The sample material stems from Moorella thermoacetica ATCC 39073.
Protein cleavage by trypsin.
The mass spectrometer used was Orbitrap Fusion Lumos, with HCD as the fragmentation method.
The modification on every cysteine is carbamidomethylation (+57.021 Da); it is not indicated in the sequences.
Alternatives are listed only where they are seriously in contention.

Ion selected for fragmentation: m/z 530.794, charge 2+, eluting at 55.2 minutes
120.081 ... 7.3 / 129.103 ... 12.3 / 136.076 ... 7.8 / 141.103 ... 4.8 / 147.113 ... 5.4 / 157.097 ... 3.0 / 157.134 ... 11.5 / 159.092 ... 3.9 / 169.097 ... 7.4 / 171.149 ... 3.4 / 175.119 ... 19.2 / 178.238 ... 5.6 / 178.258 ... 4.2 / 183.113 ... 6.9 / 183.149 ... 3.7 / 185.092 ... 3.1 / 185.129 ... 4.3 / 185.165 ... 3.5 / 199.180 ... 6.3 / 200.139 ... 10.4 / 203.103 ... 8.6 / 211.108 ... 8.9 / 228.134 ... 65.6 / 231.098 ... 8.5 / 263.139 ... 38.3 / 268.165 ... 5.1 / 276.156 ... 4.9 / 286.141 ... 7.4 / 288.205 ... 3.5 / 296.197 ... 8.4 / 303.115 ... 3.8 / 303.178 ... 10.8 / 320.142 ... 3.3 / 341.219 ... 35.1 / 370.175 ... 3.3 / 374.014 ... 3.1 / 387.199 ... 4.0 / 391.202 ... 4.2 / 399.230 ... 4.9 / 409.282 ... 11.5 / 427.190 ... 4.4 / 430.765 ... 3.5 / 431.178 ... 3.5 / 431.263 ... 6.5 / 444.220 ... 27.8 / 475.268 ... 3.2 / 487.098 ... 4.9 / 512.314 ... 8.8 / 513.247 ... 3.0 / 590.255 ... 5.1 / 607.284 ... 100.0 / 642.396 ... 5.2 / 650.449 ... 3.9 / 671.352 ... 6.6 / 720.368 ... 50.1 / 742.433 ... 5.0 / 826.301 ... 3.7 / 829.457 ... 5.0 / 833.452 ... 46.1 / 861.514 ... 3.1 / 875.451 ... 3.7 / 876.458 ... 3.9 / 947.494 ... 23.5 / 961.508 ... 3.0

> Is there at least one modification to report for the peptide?
No, there is none to report.

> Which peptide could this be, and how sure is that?
INLIYGPDR (0.99)

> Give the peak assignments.
136.076 Imm-Y, 175.119 y1, 200.139 a2, 211.108 b2-NH3, 228.134 b2, 341.219 b3, 370.175 y3-NH3, 387.199 y3, 427.190 y4-NH3, 444.220 y4, 590.255 y5-NH3, 607.284 y5, 720.368 y6, 833.452 y7, 947.494 y8

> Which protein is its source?
Respiratory nitrate reductase alpha subunit apoprotein (Moth_1908, Q2RH81), residues 122 to 130; the same sequence is also encoded elsewhere (other genes: 2).

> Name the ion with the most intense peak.
m/z 607.284 is due to y5, that is, the last 5 residues (YGPDR), charge 1+.

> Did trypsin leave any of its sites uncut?
None.

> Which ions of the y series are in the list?
y1, y3, y4, y5, y6, y7 and y8.